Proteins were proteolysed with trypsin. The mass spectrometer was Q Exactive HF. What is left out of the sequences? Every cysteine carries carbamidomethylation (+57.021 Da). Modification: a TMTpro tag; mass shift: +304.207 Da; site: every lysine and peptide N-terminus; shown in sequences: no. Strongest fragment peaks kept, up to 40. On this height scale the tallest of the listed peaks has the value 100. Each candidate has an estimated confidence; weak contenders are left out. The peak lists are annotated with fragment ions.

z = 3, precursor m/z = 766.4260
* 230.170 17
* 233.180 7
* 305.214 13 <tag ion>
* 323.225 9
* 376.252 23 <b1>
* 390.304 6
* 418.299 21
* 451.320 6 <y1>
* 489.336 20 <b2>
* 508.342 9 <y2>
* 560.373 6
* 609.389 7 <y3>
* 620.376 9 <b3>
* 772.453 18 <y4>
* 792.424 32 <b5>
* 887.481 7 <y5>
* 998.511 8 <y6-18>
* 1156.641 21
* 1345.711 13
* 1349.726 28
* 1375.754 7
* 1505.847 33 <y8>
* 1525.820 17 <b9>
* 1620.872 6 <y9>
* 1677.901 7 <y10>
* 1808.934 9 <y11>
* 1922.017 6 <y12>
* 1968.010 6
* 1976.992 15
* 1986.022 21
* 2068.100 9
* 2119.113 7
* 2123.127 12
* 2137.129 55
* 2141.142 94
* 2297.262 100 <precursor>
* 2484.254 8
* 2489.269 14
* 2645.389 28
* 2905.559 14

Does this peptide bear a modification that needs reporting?
Yes, this peptide has deamidation on N5.

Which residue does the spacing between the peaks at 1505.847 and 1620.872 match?
That is a gap of 115.025, so it matches asparagine (N) with deamidation (residue mass 115.027).

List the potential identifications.
AIMGN[Deamidated]GKEDYTGK
Match probability: 99%

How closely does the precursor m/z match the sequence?
m/z calculated: 766.4258. Resulting error: +0.3 ppm.